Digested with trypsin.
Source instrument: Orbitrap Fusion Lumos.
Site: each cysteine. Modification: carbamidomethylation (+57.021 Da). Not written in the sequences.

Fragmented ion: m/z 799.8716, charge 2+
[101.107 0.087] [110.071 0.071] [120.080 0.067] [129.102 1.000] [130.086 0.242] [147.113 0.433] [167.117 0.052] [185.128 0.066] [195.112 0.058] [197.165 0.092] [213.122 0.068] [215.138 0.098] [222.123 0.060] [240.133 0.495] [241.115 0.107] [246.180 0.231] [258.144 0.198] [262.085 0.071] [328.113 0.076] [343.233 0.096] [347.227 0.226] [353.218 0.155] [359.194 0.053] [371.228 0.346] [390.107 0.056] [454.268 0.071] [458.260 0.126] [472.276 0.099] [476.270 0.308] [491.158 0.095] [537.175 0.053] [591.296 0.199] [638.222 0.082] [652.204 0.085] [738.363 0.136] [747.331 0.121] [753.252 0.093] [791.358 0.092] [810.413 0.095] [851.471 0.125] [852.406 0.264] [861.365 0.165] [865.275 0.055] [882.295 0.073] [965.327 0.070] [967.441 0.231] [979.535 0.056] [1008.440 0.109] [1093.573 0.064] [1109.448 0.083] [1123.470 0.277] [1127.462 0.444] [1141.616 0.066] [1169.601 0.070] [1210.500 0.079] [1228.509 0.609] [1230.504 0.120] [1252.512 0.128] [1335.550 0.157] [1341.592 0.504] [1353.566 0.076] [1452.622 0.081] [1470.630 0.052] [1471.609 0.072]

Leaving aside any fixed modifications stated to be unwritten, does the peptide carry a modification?
No reportable modification.

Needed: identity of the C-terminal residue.
Lysine, written K.

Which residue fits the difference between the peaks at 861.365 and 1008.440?
The interval measures 147.075 and matches phenylalanine (F), residue mass 147.068.

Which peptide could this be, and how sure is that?
KEITCDNFDETVK
Confidence: 0.99
Alternative assignments: n/a

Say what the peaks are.
101.11 (a1), 120.08 (F immonium), 129.10 (y1-18), 130.09 (y1-17), 147.11 (y1), 215.14 (internal IT), 240.13 (b2-18), 241.12 (b2-17), 246.18 (y2), 258.14 (b2), 262.09 (internal TC), 343.23 (a3), 347.23 (y3), 353.22 (b3-18), 371.23 (b3), 390.11 (internal CDN), 454.27 (b4-18), 458.26 (y4-18), 472.28 (b4), 476.27 (y4), 537.18 (internal CDNF), 591.30 (y5), 738.36 (y6), 747.33 (b6), 791.36 (p-17(2+)), 852.41 (y7), 861.37 (b7), 967.44 (y8), 1008.44 (b8), 1109.45 (y9-18), 1123.47 (b9), 1127.46 (y9), 1210.50 (y10-18), 1228.51 (y10), 1252.51 (b10), 1335.55 (b11-18), 1341.59 (y11), 1353.57 (b11), 1452.62 (b12), 1470.63 (y12)

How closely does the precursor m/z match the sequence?
With a calculated m/z of 799.8720, the error comes to -0.5 ppm.

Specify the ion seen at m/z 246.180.
m/z 246.180 represents y2, namely the last 2 residues (VK), charge 1+.